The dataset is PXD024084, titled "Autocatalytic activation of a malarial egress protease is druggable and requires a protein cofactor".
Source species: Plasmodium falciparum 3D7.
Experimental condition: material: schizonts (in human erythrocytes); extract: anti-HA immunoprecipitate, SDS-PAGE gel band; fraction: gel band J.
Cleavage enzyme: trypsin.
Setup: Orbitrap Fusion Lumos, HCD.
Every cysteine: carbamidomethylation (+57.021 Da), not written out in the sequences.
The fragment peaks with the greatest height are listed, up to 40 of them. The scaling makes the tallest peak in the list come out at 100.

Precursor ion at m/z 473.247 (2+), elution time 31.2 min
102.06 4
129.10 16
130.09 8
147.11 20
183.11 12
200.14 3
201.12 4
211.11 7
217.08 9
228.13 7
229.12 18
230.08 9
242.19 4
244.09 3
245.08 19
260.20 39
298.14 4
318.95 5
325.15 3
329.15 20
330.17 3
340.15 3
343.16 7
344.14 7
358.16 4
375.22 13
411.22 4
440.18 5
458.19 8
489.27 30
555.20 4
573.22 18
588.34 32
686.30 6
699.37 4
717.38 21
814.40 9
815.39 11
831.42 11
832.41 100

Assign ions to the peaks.
147.11: y1 +K, 260.20: y2 +L, 375.22: y3 +D, 489.27: y4 +N, 588.34: y5 +V, 717.38: y6 +E, 832.41: y7 +N(+0.98), 229.12: b2 +LN(+0.98), 358.16: b3 +E, 686.30: b6 +VND, 129.10: y1-H2O, 130.09: y1-NH3, 242.19: y2-H2O, 699.37: y6-H2O, 814.40: y7-H2O, 211.11: b2-H2O, 340.15: b3-H2O, 201.12: a2, 330.17: a3, 217.08: N(+0.98)E-CO internal, 230.08: ND internal, 245.08: N(+0.98)E internal, 329.15: VND internal, 343.16: EVN internal, 344.14: N(+0.98)EV internal, 458.19: N(+0.98)EVN internal, 102.06: imm. E

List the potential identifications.
LN(+0.98)EVNDLK
Match confidence: 98%

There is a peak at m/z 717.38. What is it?
Identity of m/z 717.38: y6 - the last 6 residues (EVNDLK), charge 1+.